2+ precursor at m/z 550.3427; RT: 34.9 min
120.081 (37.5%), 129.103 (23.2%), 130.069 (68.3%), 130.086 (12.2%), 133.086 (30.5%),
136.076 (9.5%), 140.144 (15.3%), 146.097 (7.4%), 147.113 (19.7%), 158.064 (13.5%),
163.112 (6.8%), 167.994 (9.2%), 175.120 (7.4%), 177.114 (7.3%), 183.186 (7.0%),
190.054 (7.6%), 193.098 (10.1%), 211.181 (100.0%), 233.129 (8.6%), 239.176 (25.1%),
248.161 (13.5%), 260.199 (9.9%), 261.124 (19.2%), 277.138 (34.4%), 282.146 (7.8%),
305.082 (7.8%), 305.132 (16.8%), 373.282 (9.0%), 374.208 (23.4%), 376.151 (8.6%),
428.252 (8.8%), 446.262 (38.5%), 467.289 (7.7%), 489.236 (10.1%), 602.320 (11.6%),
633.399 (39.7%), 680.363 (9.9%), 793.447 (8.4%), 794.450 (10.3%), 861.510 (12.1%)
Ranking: {"(+26.02)-LVLDPYLLK": "85%"}
Mods: an acetaldehyde adduct on the N-terminus | Monoisotopic mass: 1098.6689 Da | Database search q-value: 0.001 | Protein: Small ribosomal subunit protein uS17m (MRPS17, Q9Y2R5) | Residues the ladder does not order: L1-V2, L3-D4, P5-Y6
Assignments: y1 = 147.113, y2 = 260.199, y3 = 373.282, y5 = 633.399, y7 = 861.510, b2 = 239.176, b4 = 467.289, y1-H2O = 129.103, y1-NH3 = 130.086, a2 = 211.181, int PYL = 374.208, int DPY = 376.151, int LDPY = 489.236, Y immonium = 136.076

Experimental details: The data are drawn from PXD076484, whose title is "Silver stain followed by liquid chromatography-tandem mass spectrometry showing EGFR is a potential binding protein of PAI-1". Source species: Homo sapiens. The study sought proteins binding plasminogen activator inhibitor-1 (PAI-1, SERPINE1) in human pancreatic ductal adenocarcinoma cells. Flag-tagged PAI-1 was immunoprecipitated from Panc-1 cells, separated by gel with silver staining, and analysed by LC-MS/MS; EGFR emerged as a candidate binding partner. Experimental condition: strain: Panc-1; material: pancreatic ductal adenocarcinoma cells; treatment: pull-down with bait Flag-PAI-1; extract: anti-Flag immunoprecipitate. Protein digestion was performed with trypsin. Fragment spectra were generated by HCD and measured on Q Exactive Plus.